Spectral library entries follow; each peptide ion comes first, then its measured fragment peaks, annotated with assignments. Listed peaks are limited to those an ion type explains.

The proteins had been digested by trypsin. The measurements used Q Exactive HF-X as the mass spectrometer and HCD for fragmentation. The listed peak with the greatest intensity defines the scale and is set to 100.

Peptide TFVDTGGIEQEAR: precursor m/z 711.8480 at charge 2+
m/z = 101.071; I = 6; ann = Q immonium
m/z = 120.081; I = 30; ann = F immonium
m/z = 175.119; I = 19; ann = y1
m/z = 215.103; I = 5; ann = int(VD)
m/z = 221.128; I = 100; ann = a2
m/z = 246.157; I = 10; ann = y2
m/z = 249.123; I = 69; ann = b2
m/z = 348.191; I = 6; ann = b3
m/z = 362.171; I = 7; ann = int(FVD)
m/z = 503.258; I = 7; ann = y4
m/z = 578.783; I = 6; ann = y11-H2O²⁺
m/z = 632.298; I = 10; ann = y5
m/z = 802.405; I = 18; ann = y7
m/z = 859.428; I = 44; ann = y8
m/z = 960.474; I = 37; ann = y9
m/z = 1075.500; I = 53; ann = y10
m/z = 1174.568; I = 40; ann = y11
Match confidence: high

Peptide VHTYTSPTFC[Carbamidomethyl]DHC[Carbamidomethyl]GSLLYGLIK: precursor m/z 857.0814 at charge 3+
m/z = 201.123; I = 15; ann = int(SL)
m/z = 209.139; I = 12; ann = a2
m/z = 237.135; I = 100; ann = b2
m/z = 260.196; I = 27; ann = y2
m/z = 265.119; I = 7; ann = int(TY)
m/z = 320.171; I = 12; ann = b3-H2O
m/z = 338.182; I = 25; ann = b3
m/z = 430.303; I = 13; ann = y4
m/z = 433.207; I = 11; ann = int(SPTF)
m/z = 593.360; I = 13; ann = y5
m/z = 824.058; I = 12; ann = y21³⁺
m/z = 851.076; I = 20; ann = parent-H2O³⁺
m/z = 923.389; I = 8; ann = b16-H2O²⁺
m/z = 940.945; I = 22; ann = y16²⁺
m/z = 963.593; I = 11; ann = y9
m/z = 984.455; I = 35; ann = y17²⁺
m/z = 1035.004; I = 11; ann = y18²⁺
m/z = 1116.526; I = 16; ann = y19²⁺
m/z = 1123.601; I = 11; ann = y10
m/z = 1158.058; I = 11; ann = y20-H2O²⁺
m/z = 1158.536; I = 8; ann = y20-NH3²⁺
m/z = 1167.041; I = 21; ann = y20²⁺
m/z = 1167.543; I = 41; ann = y20²⁺ 13C
m/z = 1375.709; I = 10; ann = y12
m/z = 1682.790; I = 11; ann = y14
Match confidence: high

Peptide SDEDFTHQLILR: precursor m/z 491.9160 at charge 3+
m/z = 102.055; I = 19; ann = E immonium
m/z = 110.072; I = 69; ann = H immonium
m/z = 120.081; I = 100; ann = F immonium
m/z = 158.092; I = 11; ann = y1-NH3
m/z = 175.071; I = 62; ann = a2
m/z = 175.119; I = 72; ann = y1
m/z = 203.066; I = 63; ann = b2
m/z = 288.203; I = 22; ann = y2
m/z = 390.247; I = 41; ann = y6²⁺
m/z = 440.771; I = 26; ann = y7²⁺
m/z = 514.304; I = 14; ann = y8²⁺
m/z = 571.820; I = 27; ann = y9²⁺
m/z = 627.334; I = 38; ann = y10-H2O²⁺
m/z = 636.341; I = 32; ann = y10²⁺
m/z = 642.430; I = 56; ann = y5
m/z = 693.860; I = 16; ann = y11²⁺
m/z = 779.491; I = 38; ann = y6
m/z = 880.538; I = 16; ann = y7
Match confidence: high

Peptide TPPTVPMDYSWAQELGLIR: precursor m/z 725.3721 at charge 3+
m/z = 159.091; I = 100; ann = W immonium
m/z = 171.112; I = 24; ann = a2
m/z = 175.119; I = 62; ann = y1
m/z = 199.108; I = 34; ann = b2
m/z = 288.203; I = 27; ann = y2
m/z = 458.307; I = 66; ann = y4
m/z = 478.265; I = 29; ann = b5-H2O
m/z = 496.274; I = 47; ann = b5
m/z = 571.391; I = 53; ann = y5
m/z = 700.431; I = 43; ann = y6
m/z = 828.489; I = 94; ann = y7
m/z = 839.391; I = 33; ann = b8
m/z = 899.520; I = 64; ann = y8
m/z = 1071.477; I = 51; ann = b10-H2O
m/z = 1085.591; I = 28; ann = y9
Match confidence: high

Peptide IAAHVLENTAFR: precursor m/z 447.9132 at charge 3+
m/z = 102.055; I = 25; ann = E immonium
m/z = 110.071; I = 78; ann = H immonium
m/z = 120.081; I = 100; ann = F immonium
m/z = 157.134; I = 20; ann = a2
m/z = 175.119; I = 65; ann = y1
m/z = 280.141; I = 37; ann = int(AAH)
m/z = 322.188; I = 28; ann = y2
m/z = 379.209; I = 13; ann = int(AAHV)
m/z = 393.223; I = 35; ann = b4
m/z = 492.291; I = 19; ann = b5
m/z = 494.280; I = 15; ann = y4
m/z = 579.309; I = 17; ann = y10²⁺
m/z = 608.316; I = 14; ann = y5
m/z = 737.357; I = 13; ann = y6
m/z = 850.437; I = 20; ann = y7
m/z = 949.505; I = 13; ann = b9
Match confidence: high